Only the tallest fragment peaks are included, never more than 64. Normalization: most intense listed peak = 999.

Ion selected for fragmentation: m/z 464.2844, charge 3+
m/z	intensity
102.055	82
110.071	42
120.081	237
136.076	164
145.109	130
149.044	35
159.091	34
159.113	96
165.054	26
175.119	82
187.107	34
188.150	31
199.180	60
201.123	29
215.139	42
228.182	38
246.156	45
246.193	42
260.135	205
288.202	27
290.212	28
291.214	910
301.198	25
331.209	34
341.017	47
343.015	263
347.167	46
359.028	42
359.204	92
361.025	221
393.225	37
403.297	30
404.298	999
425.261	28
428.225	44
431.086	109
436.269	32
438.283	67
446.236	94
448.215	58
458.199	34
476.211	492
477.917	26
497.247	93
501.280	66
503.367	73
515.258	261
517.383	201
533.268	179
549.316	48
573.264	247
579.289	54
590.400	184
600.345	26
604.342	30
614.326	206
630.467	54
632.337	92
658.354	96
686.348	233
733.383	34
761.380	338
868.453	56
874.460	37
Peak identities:
mz,ion
291.21,y1 +K[+144.1021]
404.30,y2 +L
517.38,y3 +L
630.47,y4 +L
260.14,b1 +[+144.1021]-D
359.20,b2 +V
446.24,b3 +S
533.27,b4 +S
632.34,b5 +V
761.38,b6 +E
874.46,b7 +L
428.23,b3-H2O
515.26,b4-H2O
614.33,b5-H2O
331.21,a2
604.34,a5
733.38,a6
159.11,int. VS-CO
187.11,int. VS
102.06,imm. E
145.11,intact tag
Candidate peptides:
- [+144.1021]-DVSSVELLLK[+144.1021] - 99%
Modifications: an iTRAQ 4-plex tag on the N-terminus and an iTRAQ 4-plex tag on K10
Elemental formula: C57[13C]6H111N13[15N]2O19
Calculated mass: 1389.8323 Da
Error: -0.6 ppm
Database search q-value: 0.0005
Source protein: Spectrin beta chain, erythrocytic (Sptb, P15508)
Location: 1925-1934

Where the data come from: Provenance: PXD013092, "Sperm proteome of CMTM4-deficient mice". Taxonomy: Mus musculus. Recorded for this sample: material: sperm; itraq mix: Cmtm4 knockout and wild type. Digest: trypsin. Instrument used: Q Exactive.